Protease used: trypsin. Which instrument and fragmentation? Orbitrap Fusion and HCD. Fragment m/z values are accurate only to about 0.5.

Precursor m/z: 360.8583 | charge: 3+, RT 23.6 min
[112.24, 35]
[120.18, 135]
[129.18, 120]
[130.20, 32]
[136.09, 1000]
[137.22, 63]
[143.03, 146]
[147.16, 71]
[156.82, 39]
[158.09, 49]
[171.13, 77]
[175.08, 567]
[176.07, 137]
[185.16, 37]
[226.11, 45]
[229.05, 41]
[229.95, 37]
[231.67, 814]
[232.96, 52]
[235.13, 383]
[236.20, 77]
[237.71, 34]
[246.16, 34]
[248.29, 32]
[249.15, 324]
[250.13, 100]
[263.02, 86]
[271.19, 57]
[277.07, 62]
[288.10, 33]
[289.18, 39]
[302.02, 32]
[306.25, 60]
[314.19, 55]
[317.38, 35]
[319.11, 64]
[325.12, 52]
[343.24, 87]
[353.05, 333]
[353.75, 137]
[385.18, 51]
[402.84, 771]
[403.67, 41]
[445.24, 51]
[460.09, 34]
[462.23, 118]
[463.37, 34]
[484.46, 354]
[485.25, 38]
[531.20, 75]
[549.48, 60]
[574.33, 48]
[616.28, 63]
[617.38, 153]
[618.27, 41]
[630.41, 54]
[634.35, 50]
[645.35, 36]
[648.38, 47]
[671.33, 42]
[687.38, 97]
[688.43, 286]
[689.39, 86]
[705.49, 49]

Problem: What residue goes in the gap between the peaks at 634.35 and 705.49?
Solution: The residue matching the gap of 71.14 is alanine (A), residue mass 71.04.

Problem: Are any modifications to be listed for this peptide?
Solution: None to report.

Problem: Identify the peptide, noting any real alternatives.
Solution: {"IYVAGDMRR": "99%"}

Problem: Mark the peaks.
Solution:
- imm. Y, 136.09
- y1, 175.08
- y3++, 231.67
- a2, 249.15
- b2, 277.07
- y4++, 289.18
- y6++, 353.05
- y7++, 402.84
- y3, 462.23
- y3 M+1, 463.37
- y8++, 484.46
- y5-NH3, 617.38
- y5-NH3 M+1, 618.27
- y5, 634.35
- y6-H2O, 687.38
- y6, 705.49

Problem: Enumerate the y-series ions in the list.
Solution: y1, y3, y4, y5, y6, y7 and y8.